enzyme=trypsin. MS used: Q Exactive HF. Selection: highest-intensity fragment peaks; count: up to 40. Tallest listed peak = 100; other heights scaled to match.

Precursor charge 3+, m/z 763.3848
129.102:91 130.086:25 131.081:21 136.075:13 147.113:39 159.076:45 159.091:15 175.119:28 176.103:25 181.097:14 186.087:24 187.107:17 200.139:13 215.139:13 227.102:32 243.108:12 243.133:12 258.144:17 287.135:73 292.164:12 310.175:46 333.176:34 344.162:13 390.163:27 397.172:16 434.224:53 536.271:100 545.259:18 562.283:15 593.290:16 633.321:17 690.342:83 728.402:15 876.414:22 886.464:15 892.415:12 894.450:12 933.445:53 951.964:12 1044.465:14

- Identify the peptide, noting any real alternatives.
  TGQVDTRKQVNQGWGAQTGEK
Chance of being right: 99%
Alternative assignments: none found

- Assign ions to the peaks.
  129.102 [y1-H2O], 690.342 [y7], 287.135 [b3], 434.224 [y4], 933.445 [y9], 159.076 [b2], 147.113 [y1], 333.176 [y3], 130.086 [y1-NH3], 186.087 [int. GQ], 876.414 [y8], 131.081 [a2], 545.259 [y5-NH3], 258.144 [y2-H2O], 633.321 [y6], 886.464 [b8], 562.283 [y5], 159.091 [Imm-W], 1044.465 [y10-NH3], 951.964 [y17++], 243.108 [int. NQ], 894.450 [y16++]

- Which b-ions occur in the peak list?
  b2, b3 and b8.

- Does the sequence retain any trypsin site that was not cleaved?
  Cleavage did not occur after R7 and K8; the total is 2.

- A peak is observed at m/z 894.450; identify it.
  The ion observed at m/z 894.450 is y16++. It represents the last 16 residues (TRKQVNQGWGAQTGEK), charge 2+.